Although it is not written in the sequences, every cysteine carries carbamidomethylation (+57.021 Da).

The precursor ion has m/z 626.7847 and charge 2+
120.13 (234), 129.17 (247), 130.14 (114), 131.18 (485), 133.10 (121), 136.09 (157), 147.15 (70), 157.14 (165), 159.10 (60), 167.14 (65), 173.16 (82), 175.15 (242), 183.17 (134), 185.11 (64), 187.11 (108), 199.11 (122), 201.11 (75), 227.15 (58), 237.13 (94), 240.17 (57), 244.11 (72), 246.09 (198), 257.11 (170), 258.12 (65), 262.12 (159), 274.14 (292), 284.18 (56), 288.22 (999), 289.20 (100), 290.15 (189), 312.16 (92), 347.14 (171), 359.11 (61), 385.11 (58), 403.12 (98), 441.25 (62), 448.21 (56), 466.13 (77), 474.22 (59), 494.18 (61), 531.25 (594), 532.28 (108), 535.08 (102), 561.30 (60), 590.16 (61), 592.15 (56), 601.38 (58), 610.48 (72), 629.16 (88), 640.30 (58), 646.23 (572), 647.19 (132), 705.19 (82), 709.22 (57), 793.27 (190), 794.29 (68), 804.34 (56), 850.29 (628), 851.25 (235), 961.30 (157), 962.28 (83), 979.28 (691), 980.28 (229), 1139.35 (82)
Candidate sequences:
  LCEGFN[+0.9840]GADLR	99%
Modifications: deamidation on N6; Calculated mass: 1251.5554 Da; Bonds covered: 8 of 10; Neutral mass: 1251.555 Da; Residues whose order the peaks leave open: E3-G4, A8-D9
Fragment annotation:
imm(F)	120.13
y1-H2O	157.14
y1	175.15
a2	246.09
y5-H2O^2 or b2-NH3	257.11
b2	274.14
y2	288.22
b3 or y3	403.12
y4	474.22
y5	531.25
y5 isotope	532.28
y10-H2O^2	561.30
y6-NH3	629.16
y6	646.23
y6 isotope	647.19
b6-NH3	705.19
y7	793.27
y7 isotope	794.29
y8 or b8	850.29
y9-H2O	961.30
y9-H2O isotope	962.28
y9	979.28
y9 isotope	980.28
y10	1139.35

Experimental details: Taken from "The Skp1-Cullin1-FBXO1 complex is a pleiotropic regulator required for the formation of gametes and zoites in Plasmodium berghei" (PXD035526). The sample material stems from Plasmodium berghei anka. The sample: strain: ANKA; extract: anti-HA co-immunoprecipitation. Fragment m/z values are accurate only to about 0.5.